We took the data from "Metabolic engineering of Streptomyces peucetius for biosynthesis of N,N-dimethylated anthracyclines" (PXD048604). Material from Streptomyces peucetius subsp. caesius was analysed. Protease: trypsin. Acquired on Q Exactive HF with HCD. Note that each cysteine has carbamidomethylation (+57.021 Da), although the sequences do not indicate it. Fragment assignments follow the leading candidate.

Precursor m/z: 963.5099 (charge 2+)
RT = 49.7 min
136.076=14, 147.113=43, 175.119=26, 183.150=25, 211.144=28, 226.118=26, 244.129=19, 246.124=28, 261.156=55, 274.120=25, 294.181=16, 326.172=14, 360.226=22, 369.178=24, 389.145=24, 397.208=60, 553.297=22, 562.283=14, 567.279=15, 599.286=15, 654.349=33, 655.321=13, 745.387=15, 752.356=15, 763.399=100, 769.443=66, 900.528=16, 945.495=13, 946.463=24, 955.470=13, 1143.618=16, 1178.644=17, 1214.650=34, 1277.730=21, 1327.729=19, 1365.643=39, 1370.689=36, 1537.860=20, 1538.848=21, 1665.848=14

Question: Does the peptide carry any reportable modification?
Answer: No modifications to list.

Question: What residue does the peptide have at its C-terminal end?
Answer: K (lysine).

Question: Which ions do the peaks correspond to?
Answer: y(14)++ 769.443, y(2)+ 261.156, y(1)+ 147.113, y(11)+ 1214.650, a(2)+ 246.124, b(2)+ 274.120, b(3)+ 389.145, y(3)+ 360.226, y(14)+ 1537.860, y(12)+ 1327.729, y(2)-NH3+ 244.129, y(8)+ 900.528, y(10)+ 1143.618, b(5)+ 599.286, b(15)+ 1665.848, internal DPL 326.172

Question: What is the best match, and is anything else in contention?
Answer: SWDPLLAQDRDGVLVNK, secure, 99%